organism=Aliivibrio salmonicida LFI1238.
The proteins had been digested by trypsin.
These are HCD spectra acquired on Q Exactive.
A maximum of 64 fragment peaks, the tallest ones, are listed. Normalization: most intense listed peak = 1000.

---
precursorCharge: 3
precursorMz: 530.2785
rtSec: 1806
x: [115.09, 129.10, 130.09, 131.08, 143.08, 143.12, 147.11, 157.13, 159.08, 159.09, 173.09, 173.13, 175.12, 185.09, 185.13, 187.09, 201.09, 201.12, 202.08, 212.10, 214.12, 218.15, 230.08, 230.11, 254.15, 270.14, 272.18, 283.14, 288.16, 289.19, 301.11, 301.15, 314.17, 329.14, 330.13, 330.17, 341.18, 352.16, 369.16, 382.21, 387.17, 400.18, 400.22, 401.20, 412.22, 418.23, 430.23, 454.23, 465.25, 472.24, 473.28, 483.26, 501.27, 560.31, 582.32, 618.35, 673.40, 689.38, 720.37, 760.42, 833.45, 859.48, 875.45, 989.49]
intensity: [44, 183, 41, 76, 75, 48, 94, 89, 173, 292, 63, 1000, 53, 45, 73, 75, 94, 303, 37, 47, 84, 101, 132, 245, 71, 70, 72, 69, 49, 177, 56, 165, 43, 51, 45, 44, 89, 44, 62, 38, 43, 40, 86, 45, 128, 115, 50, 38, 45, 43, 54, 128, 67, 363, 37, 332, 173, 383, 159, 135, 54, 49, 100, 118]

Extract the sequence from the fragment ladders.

The uncharged mass of the precursor at m/z 530.2785 (3+) is 1587.814 Da.

y ions: C-terminus first, starting mass water plus a proton (19.018):
y1 147.11: +128.09 = K
y2 218.15: +71.04 = A
y3 289.19: +71.04 = A
y4 418.23: +129.04 = E
y6 618.35: +200.12 = possibly L/I + S, or T + V (order not shown)
y7 689.38: +71.03 = A
y8 760.42: +71.04 = A
y9 875.45: +115.03 = D
y10 989.49: +114.04 = N
Step from the last y ion to MH+: 599.33 = an unassigned stretch

b series, read from the N-terminus, starting from a proton (1.007):
b2 201.12: +200.11 = possibly L/I + S, or T + V (order not shown)
b3 288.16: +87.04 = S
b5 430.23: +142.07 = possibly A + A
b6 501.27: +71.04 = A

Joining the ladders at b 501.27 and y 989.49: 99.07 = V

From these steps alone: <gap 200.11>S<gap 142.07>AVNDAA<gap 200.12>EAAK.

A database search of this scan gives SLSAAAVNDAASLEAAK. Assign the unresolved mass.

- SL: calculated 200.116, observed 200.11
- AA: calculated 142.074, observed 142.07
- SL: calculated 200.116, observed 200.12
Whole peptide: calculated 1587.810 Da, measured 1587.814.

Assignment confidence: 99%
Marked peaks: 115.09 = AA-CO internal | 129.10 = y1-H2O | 130.09 = y1-NH3 | 131.08 = SA-CO internal | 143.08 = AA internal | 147.11 = y1 | 159.08 = SA internal | 173.09 = EA-CO internal | 173.13 = a2 | 201.09 = EA internal | 201.12 = b2 | 202.08 = ND-CO internal | 212.10 = SAA-H2O internal | 214.12 = VN internal | 218.15 = y2 | 230.08 = ND internal | 230.11 = SAA internal | 270.14 = b3-H2O | 288.16 = b3 | 289.19 = y3 | 301.11 = NDA internal | 301.15 = SAAA internal | 314.17 = LEA internal | 329.14 = VND internal | 330.17 = SLE internal | 341.18 = b4-H2O | 400.18 = AVND internal | 400.22 = y4-H2O | 401.20 = y4-NH3 | 412.22 = b5-H2O | 418.23 = y4 | 430.23 = b5 | 483.26 = b6-H2O | 501.27 = b6 | 582.32 = b7-H2O | 618.35 = y6 | 689.38 = y7 | 760.42 = y8 | 875.45 = y9 | 989.49 = y10